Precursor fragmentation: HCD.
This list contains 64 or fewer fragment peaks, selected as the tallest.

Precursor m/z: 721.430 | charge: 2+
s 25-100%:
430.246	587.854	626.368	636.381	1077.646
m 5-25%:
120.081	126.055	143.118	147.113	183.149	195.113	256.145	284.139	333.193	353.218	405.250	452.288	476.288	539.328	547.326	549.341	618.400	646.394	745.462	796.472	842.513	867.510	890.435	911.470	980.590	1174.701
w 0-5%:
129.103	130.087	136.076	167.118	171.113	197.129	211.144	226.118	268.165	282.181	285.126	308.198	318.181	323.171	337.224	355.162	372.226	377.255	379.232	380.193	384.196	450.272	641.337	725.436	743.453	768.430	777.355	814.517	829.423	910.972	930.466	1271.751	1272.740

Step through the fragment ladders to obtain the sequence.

The precursor m/z of 721.430 at charge 2+ translates to a neutral mass of 1440.845 Da.

From the C-terminus, the y series, with water plus one proton (19.018) as its origin:
y1 147.113: +128.095 = K
y2 333.193: +186.080 = W
y3 430.246: +97.053 = P
y5 626.368: +196.122 = a gap that could be P + V
y6 725.436: +99.068 = V
y7 796.472: +71.036 = A
y8 867.510: +71.038 = A
y9 980.590: +113.080 = L/I
y10 1077.646: +97.056 = P
y11 1174.701: +97.055 = P
y12 1271.751: +97.050 = P
Subtract the last y ion from the whole peptide (MH+): 170.10 = a gap that could be A + V, or G + L/I

The b series goes from the N-terminus, and its starting value is a proton (1.007):
b2 171.113: +170.106 = a gap that could be A + V, or G + L/I
b3 268.165: +97.052 = P
b ion 646.394: +378.229 = a gap of unknown composition

Together the steps give <gap 170.106>PPPLAAV<gap 196.122>PWK, with each open stretch written as its mass. L = Leu or Ile.

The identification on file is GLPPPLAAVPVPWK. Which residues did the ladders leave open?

The gap of 170.106 is GL, calculated 170.106.
The gap of 196.122 is PV, calculated 196.121.
Peptide mass: 1440.849 Da (calculated).

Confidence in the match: very strong
Matched peaks: 129.103 y1-H2O; 130.087 y1-NH3; 143.118 a2; 147.113 y1; 167.118 int(PP-CO); 171.113 b2; 183.149 int(LP-CO); 195.113 int(PP); 197.129 int(VP); 211.144 int(LP); 256.145 int(PW-CO); 268.165 b3; 282.181 int(PLA); 284.139 int(PW); 308.198 int(LPP); 333.193 y2; 353.218 int(PLAA); 379.232 int(PPLA); 405.250 int(LPPP); 430.246 y3; 450.272 int(PPLAA); 452.288 int(PLAAV); 476.288 int(PPPLA); 539.328 y10^2; 547.326 int(PPPLAA); 549.341 int(PPLAAV); 587.854 y11^2; 618.400 a7; 626.368 y5; 636.381 y12^2; 646.394 b7; 725.436 y6; 796.472 y7; 867.510 y8; 980.590 y9; 1077.646 y10; 1174.701 y11; 1271.751 y12